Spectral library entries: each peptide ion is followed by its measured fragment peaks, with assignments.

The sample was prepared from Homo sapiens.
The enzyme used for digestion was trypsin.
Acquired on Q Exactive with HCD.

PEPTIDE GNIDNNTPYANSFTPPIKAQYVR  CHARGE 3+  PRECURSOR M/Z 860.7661
117.102 [12] | 120.081 [16] (F immonium) | 126.055 [16] | 127.050 [10] | 129.102 [19] | 136.076 [15] (Y immonium) |
138.055 [18] | 155.045 [12] (b2-NH3) | 172.071 [66] (b2) | 175.119 [19] (y1) | 204.086 [25] | 211.107 [14] |
228.134 [48] (int. NI) | 233.129 [10] | 240.134 [14] | 257.160 [11] (a3) | 285.154 [10] (b3) | 356.193 [11] |
536.319 [45] (y9^2+) | 636.347 [12] (y5) | 712.288 [13] (b7-NH3) | 722.379 [10] | 780.027 [12] | 796.440 [12] (y14^2+) |
796.934 [13] (y14^2+ M+1) | 917.986 [10] (y16-NH3^2+) | 926.492 [74] (y16^2+) | 974.586 [9] (y8) | 977.010 [19] (y17^2+) | 1034.536 [9] |
1071.630 [78] (y9) | 1114.505 [100] | 1149.075 [13] | 1169.532 [9] | 1170.029 [19] | 1170.509 [19] |
1172.679 [20] (y10) | 1178.534 [29] | 1257.534 [14] | 1319.747 [10] (y11)
Confidence in the match: 0.99

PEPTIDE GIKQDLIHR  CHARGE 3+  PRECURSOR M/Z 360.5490
110.072 [25] (H immonium) | 120.081 [6] | 129.102 [90] | 130.086 [5] | 136.075 [5] | 143.118 [100] (a2) |
147.113 [6] | 156.593 [15] (y2^2+) | 157.108 [5] (y1-H2O) | 158.093 [7] (y1-NH3) | 171.113 [7] (b2) | 175.119 [75] (y1) |
199.180 [5] | 213.135 [9] (y3^2+) | 239.150 [5] | 240.134 [7] | 252.145 [6] | 277.141 [5] |
294.166 [10] (y2-H2O) | 295.149 [11] (y2-NH3) | 298.173 [5] | 304.177 [5] | 312.178 [97] (y2) | 314.195 [20] |
355.162 [6] | 357.177 [5] (int. QDL) | 372.188 [16] (int. KQD) | 382.213 [10] (y6-H2O^2+) | 382.708 [13] (y6-NH3^2+) | 408.236 [4] (y3-NH3) |
425.262 [53] (y3) | 446.754 [7] (y7-NH3^2+) | 455.267 [20] (y7^2+) | 485.272 [9] (int. IKQD) | 525.271 [5] (b5-NH3) | 538.346 [15] (y4) |
542.293 [25] (b5) | 653.372 [25] (y5) | 764.412 [6] (y6-NH3) | 781.429 [19] (y6)
Confidence in the match: 0.99